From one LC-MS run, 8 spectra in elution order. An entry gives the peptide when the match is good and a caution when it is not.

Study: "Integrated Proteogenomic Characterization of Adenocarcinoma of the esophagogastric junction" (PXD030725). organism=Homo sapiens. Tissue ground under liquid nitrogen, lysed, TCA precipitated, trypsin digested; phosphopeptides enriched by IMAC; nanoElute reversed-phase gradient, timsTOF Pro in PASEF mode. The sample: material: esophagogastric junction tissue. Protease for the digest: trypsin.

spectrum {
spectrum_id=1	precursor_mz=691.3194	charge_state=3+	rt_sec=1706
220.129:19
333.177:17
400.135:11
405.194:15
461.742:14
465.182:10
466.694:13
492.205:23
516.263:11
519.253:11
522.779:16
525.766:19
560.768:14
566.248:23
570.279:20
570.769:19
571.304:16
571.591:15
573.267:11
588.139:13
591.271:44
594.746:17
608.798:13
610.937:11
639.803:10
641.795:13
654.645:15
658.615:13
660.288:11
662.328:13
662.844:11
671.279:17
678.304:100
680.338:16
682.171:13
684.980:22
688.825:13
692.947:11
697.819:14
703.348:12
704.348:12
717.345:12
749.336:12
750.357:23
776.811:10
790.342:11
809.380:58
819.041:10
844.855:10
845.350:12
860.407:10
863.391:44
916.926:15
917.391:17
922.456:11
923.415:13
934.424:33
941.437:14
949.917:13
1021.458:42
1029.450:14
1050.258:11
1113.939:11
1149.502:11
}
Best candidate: IHVSDQELQSANASVDDSR as its M+1 isotope
Conf.: highly likely, 85%
Modified residues: none; Cleavages seen: 10 of 18; Precursor neutral mass: 2070.936 Da (M+1 peak)
Matched peaks:
b7^2+: 405.194
b8^2+: 461.742
y4: 492.205
b9^2+: 525.766
b10-17^2+: 560.768
y11-18^2+: 566.248
y5-18: 573.267
y5: 591.271
y6-18: 660.288
b6-18: 662.328
y6: 678.304
b6: 680.338
b13-17^2+: 688.825
y7: 749.336
b7: 809.380
y8: 863.391
y9-17: 917.391
b8: 922.456
y9: 934.424
y10: 1021.458
y11: 1149.502

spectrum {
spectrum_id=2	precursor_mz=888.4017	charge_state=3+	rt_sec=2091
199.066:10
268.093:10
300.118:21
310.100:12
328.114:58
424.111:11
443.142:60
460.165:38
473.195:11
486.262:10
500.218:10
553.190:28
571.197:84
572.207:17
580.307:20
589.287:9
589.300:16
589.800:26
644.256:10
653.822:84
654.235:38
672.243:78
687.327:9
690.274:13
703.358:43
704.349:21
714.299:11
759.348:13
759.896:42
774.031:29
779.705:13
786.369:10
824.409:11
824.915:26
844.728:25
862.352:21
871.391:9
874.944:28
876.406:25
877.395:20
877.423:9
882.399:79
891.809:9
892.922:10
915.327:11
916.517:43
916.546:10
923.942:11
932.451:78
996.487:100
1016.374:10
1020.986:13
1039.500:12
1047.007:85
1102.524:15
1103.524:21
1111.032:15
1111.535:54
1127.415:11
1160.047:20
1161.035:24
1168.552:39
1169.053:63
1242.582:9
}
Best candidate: (+26.02)-DGEDQTQDTELVETRPAGDGTFQK
Conf.: more likely than not, 80%
Precursor neutral mass: 2662.183 Da
Matched peaks:
a3: 300.118
b3-18: 310.100
b3: 328.114
b4: 443.142
internal-DQTQ: 473.195
internal-VETR: 486.262
b5-18: 553.190
b5: 571.197
y5: 580.307
y11^2+: 589.300
y12^2+: 653.822
b6-18: 654.235
b6: 672.243
y13^2+: 703.358
y14^2+: 759.896
y15^2+: 824.409
y16^2+: 874.944
parent-18^3+: 882.399
b8: 915.327
y17-17^2+: 923.942
y17^2+: 932.451
y18^2+: 996.487
b9: 1016.374
y19^2+: 1047.007
y20-17^2+: 1102.524
y20^2+: 1111.032
b10-18: 1127.415
y21-17^2+: 1160.047
y21^2+: 1168.552
y21^2+ isotope: 1169.053

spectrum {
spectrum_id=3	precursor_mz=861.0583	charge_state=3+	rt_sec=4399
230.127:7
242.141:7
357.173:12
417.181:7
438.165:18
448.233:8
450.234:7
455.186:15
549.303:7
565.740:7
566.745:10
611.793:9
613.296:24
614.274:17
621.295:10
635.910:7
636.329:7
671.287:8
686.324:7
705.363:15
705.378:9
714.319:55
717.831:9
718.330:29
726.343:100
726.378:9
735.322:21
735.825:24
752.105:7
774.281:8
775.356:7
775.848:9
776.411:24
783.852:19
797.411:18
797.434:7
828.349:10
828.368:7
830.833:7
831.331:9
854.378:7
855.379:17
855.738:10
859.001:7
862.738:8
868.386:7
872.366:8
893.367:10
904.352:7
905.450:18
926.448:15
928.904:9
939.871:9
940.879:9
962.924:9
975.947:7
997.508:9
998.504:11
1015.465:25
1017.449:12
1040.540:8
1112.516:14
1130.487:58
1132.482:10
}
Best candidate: GSIH(+57.02)DFPGFDPNQDAEALYTAMK
Conf.: about even, 45%
Next best: (+57.02)-GSIHDFPGFDPNQDAEALYTAMK (less likely, 15%); GSIHD(+57.02)FPGFDPNQDAEALYTAMK (less likely, 5%)
Precursor neutral mass: 2580.153 Da
Matched peaks under the best match:
y4: 450.234
internal-DPNQ: 455.186
b10^2+: 565.740
y11-18^2+: 611.793
y5: 613.296
b11^2+: 614.274
b12^2+: 671.287
a6: 686.324
b6: 714.319
y13-17^2+: 717.831
y13^2+: 726.343
y6: 726.378
b13^2+: 735.322
b13^2+ isotope: 735.825
y14-17^2+: 775.356
y14^2+: 783.852
y7: 797.411
b15^2+: 828.349
parent-17^3+: 855.379
b8: 868.386
y8: 926.448
b18-18^2+: 975.947
y9: 997.508
y9 isotope: 998.504
b9: 1015.465
y10: 1112.516
b10: 1130.487

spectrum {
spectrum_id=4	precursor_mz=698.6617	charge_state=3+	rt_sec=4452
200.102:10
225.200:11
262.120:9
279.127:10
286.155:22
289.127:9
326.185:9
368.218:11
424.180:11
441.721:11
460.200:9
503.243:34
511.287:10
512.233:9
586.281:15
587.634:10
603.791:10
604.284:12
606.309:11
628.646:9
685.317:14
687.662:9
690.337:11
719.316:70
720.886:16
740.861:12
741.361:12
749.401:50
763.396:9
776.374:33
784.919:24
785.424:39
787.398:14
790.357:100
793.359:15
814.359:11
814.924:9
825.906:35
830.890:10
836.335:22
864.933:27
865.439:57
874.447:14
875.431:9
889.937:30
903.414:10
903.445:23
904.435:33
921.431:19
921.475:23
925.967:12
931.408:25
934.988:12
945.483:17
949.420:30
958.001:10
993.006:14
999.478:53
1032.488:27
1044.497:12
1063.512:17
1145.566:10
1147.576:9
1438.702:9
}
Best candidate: EDAQVAAEILEIADTPSGDK plus a sodium ion in place of a proton (+21.982 Da), site not determined
Conf.: highly likely, 90%
Precursor neutral mass: 2092.963 Da
Matched peaks:
internal-AQ: 200.102
y5: 503.243
y6-18: 586.281
y6: 604.284
b7: 685.317
y7: 719.316
y14^2+: 740.861
y14^2+ isotope: 741.361
y15^2+: 776.374
y8: 790.357
y16^2+: 825.906
b8: 836.335
y17^2+: 889.937
y9: 903.445
b9-18: 931.408
b9: 949.420
y10: 1032.488
b10-18: 1044.497
y11: 1145.566

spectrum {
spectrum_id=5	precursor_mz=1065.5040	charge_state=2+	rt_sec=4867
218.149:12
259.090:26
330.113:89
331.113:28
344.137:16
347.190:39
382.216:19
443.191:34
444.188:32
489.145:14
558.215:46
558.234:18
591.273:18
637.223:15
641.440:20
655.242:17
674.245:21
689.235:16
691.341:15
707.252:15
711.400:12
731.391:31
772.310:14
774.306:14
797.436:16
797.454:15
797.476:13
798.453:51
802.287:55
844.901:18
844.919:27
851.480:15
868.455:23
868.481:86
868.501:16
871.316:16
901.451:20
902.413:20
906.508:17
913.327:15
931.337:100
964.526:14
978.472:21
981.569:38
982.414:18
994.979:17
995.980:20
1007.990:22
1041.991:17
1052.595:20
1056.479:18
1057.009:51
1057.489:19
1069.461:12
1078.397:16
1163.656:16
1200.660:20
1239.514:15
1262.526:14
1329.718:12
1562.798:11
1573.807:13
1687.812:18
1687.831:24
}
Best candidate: (+26.02)-DGMLDDEEFALASHLIEAK
Conf.: highly likely, 90%
Modified residues: an acetaldehyde adduct on the N-terminus; Cleavages seen: 12 of 18; Precursor neutral mass: 2128.993 Da
Matched peaks:
y2: 218.149
internal-EE: 259.090
b3: 330.113
y3: 347.190
b4: 443.191
internal-DDEE: 489.145
b5: 558.215
b6-18: 655.242
y7: 797.454
b7: 802.287
y8: 868.481
b8-18: 913.327
b8: 931.337
y9-17: 964.526
y9: 981.569
y18^2+: 994.979
y10: 1052.595
parent-18^2+: 1056.479
b9: 1078.397
b11: 1262.526
y15: 1687.812

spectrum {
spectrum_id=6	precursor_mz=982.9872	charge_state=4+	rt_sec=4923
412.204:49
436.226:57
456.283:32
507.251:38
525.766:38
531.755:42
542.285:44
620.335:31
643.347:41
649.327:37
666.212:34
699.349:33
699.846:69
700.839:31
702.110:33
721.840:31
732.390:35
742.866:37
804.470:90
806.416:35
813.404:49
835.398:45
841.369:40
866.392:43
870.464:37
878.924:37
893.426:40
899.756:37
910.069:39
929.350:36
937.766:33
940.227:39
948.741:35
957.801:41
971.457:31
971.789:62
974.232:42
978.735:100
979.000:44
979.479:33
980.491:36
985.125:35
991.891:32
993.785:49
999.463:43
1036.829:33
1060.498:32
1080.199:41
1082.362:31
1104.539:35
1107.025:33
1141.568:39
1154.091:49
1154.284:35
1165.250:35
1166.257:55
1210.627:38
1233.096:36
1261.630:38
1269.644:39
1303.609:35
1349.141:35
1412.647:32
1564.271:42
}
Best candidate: (+26.02)-YGVKPHDIFEANDLFENTNHTQVQSTLLALASMAK
Conf.: less likely, 30%
Precursor neutral mass: 3927.920 Da
Matched peaks:
b7^2+: 412.204
y4: 436.226
y5: 507.251
b9^2+: 542.285
y6: 620.335
b12^2+: 699.349
y8: 804.470
y22^3+: 806.416
b14^2+: 813.404
b22^3+: 866.392
parent-17^4+: 978.735
b17-18^2+: 999.463
b28^3+: 1080.199
b19-18^2+: 1107.025
b30^3+: 1141.568
b31^3+: 1165.250
b34^3+: 1261.630
b24^2+: 1412.647

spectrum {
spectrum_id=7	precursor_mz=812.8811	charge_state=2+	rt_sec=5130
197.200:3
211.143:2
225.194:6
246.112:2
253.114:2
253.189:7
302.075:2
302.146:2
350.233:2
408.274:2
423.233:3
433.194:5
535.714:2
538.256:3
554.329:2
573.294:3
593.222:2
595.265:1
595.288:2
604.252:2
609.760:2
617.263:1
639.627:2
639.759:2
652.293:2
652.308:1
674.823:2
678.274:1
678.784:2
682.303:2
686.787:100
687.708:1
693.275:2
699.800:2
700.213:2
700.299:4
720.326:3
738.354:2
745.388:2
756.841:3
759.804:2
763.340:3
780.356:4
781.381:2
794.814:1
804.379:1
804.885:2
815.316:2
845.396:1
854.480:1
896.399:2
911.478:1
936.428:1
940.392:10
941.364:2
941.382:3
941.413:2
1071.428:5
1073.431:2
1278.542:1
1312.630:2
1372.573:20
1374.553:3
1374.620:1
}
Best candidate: (+26.02)-IIPGFMC(+57.02)QGGDFTR
Conf.: highly likely, 85%
Modified residues: an acetaldehyde adduct on the N-terminus and carbamidomethylation on C7; Cleavages seen: 9 of 13; Precursor neutral mass: 1623.748 Da
Matched peaks:
internal-IP: 211.143
a2: 225.194
b2: 253.189
internal-PGF: 302.146
y3: 423.233
y4: 538.256
b5: 554.329
y5: 595.288
y10^2+: 609.760
y6: 652.308
y12-17^2+: 678.274
y12^2+: 686.787
y7-17: 763.340
y7: 780.356
parent-17^2+: 804.379
parent-17^2+ isotope: 804.885
b7: 845.396
y8: 940.392
y9: 1071.428
y12: 1372.573

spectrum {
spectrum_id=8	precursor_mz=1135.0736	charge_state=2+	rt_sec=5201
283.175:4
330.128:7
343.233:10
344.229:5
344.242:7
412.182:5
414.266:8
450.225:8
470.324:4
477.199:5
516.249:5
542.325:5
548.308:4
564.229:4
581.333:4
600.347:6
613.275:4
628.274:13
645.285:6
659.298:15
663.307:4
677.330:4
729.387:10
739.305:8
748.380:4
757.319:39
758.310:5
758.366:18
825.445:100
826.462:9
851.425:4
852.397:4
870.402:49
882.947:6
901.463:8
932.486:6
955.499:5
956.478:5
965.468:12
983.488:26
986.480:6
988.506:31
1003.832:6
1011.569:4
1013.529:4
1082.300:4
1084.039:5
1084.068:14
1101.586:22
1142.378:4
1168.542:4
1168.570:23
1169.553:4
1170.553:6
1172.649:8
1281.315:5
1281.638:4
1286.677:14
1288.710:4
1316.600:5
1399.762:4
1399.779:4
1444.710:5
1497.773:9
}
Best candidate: DGT(-18.01)VLC(+57.02)ELINALYPEGQAPVK
Conf.: about even, 50%
Next best: D(-18.01)GTVLC(+57.02)ELINALYPEGQAPVK (about even, 40%)
Precursor neutral mass: 2268.133 Da
Matched peaks under the best match:
y3: 343.233
internal-PEGQ: 412.182
y4: 414.266
internal-LC(+57.02)EL: 516.249
y5: 542.325
b6: 628.274
b7-18: 739.305
b7: 757.319
y8: 825.445
b8-18: 852.397
b8: 870.402
y16^2+: 901.463
b9-18: 965.468
b9: 983.488
y9: 988.506
y10: 1101.586
b11: 1168.570
y11: 1172.649
b12: 1281.638
y12: 1286.677
y13: 1399.762
b13: 1444.710